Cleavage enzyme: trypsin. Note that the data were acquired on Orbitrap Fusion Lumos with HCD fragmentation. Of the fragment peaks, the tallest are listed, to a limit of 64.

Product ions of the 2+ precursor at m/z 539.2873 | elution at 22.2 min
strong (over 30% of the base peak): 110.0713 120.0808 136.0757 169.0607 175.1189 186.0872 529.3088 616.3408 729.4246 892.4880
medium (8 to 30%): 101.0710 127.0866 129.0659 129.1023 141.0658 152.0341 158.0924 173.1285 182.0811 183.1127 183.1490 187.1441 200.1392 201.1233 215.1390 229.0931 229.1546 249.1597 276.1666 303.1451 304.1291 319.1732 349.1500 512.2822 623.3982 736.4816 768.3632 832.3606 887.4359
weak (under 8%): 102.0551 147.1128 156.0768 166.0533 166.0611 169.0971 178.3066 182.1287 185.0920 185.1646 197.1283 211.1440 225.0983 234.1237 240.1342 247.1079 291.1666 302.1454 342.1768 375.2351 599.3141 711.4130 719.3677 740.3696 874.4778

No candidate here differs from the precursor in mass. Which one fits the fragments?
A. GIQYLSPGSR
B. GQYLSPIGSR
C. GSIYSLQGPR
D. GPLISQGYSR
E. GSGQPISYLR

Best fit: B

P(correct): 0.99
Peak assignments:
Q immonium 101.0710
Y immonium 136.0757
a2 158.0924
b2-NH3 169.0607
int LS-CO 173.1285
y1 175.1189
int LS-H2O 183.1127
int PI-CO 183.1490
int SP 185.0920
b2 186.0872
int LS 201.1233
int PI 211.1440
y3-NH3 302.1454
y3 319.1732
b3 349.1500
y5-NH3 512.2822
y5 529.3088
y6-NH3 599.3141
y6 616.3408
y7-H2O 711.4130
y7 729.4246
y8-H2O 874.4778
y8 892.4880